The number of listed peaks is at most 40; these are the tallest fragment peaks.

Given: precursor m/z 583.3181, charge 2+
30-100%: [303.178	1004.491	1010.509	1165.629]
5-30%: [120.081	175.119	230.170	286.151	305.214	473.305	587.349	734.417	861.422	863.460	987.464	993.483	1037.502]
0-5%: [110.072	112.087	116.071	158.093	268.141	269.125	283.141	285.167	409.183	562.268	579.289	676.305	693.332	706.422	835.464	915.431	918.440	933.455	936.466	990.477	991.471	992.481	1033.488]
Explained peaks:
175.119 → y1
303.178 → y2
579.289 → y4
693.332 → y5
473.305 → b2
587.349 → b3
734.417 → b4
863.460 → b5
158.093 → y1-17
285.167 → y2-18
286.151 → y2-17
562.268 → y4-17
676.305 → y5-17
706.422 → a4
835.464 → a5
1165.629 → parent
112.087 → R-17 immonium
120.081 → F immonium
305.214 → whole tag
Interpretation: [TMTpro]-PANFEQR - confident, 99%
Mods: a TMTpro tag on the N-terminus
Precursor mass error: +0.4 ppm
Neutral mass: 1164.622 Da

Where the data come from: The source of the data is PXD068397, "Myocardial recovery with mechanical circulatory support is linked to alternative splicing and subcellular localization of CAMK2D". Source organism: Homo sapiens. Heart tissue reduced/alkylated (TCEP, chloroacetamide), SP3 Lys-C/trypsin digestion, TiO2 then Fe-NTA phosphopeptide enrichment, TMTpro labelling, high-pH reversed-phase fractionation into 12 fractions, nanoLC C18 on Q Exactive HF-X, DDA top15 HCD. Protease for the digest: trypsin. The mass spectrometer used for acquisition was Q Exactive HF-X. Multiply charged fragments may be listed at their singly charged m/z, since the data were charge-deconvoluted.